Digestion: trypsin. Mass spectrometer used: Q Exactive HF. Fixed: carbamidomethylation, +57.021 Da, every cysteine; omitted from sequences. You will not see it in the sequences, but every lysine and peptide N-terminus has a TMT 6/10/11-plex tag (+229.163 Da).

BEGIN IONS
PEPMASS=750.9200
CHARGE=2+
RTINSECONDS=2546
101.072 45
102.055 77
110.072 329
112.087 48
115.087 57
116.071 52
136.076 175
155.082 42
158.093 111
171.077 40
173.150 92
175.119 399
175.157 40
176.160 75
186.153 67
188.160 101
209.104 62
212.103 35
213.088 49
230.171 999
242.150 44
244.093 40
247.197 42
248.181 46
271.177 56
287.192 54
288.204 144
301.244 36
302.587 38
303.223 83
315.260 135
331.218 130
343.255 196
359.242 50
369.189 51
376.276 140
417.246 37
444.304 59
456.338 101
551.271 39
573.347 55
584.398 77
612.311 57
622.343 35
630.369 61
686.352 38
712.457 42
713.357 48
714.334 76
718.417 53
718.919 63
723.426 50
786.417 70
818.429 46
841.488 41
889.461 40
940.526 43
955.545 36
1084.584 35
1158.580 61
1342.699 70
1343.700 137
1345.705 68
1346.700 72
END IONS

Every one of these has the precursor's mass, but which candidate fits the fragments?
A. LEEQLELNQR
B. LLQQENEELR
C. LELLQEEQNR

It is B, LLQQENEELR.

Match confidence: secure
Explained peaks: y1 (175.119); y2 (288.204); y3 (417.246); y9 (1158.580); b1 (343.255); b2 (456.338); b3 (584.398); b4 (712.457); b6 (955.545); b7 (1084.584); y1-NH3 (158.093); y2-NH3 (271.177); a1 (315.260); Q immonium (101.072); E immonium (102.055); R-NH3 immonium (112.087); tag ion (230.171)